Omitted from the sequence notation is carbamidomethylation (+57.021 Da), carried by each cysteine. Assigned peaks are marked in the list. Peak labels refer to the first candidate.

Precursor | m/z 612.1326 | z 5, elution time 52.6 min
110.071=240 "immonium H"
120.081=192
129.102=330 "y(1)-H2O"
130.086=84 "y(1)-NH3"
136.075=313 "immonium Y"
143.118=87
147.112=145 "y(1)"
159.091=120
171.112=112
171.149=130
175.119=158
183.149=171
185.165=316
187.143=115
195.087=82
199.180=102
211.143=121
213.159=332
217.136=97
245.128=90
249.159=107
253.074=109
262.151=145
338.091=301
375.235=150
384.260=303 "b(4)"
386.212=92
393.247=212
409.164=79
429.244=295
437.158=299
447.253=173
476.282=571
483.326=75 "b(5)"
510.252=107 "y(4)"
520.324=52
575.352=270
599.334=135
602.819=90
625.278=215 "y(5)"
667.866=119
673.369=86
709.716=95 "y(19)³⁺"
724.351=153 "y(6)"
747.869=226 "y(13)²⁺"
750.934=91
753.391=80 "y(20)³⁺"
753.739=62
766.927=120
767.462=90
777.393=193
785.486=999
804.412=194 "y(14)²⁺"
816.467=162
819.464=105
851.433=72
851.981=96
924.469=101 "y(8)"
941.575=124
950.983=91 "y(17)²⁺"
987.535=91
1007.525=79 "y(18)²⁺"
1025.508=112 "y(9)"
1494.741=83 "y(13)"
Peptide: KAALVGGTTMIIGHVLPDKETSLVDAYEK
Estimated probability: 99%
Molecular formula: C136H226N34O43S
Calculated monoisotopic mass: 3055.6264 Da
Bond coverage: 14 of 28
Protein: Dihydropyrimidinase-related protein 5 (DPYSL5, Q9BPU6)
Organism: Homo sapiens
Precursor neutral mass: 3055.627 Da

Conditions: Taxon: Homo sapiens. Acquired with HCD fragmentation.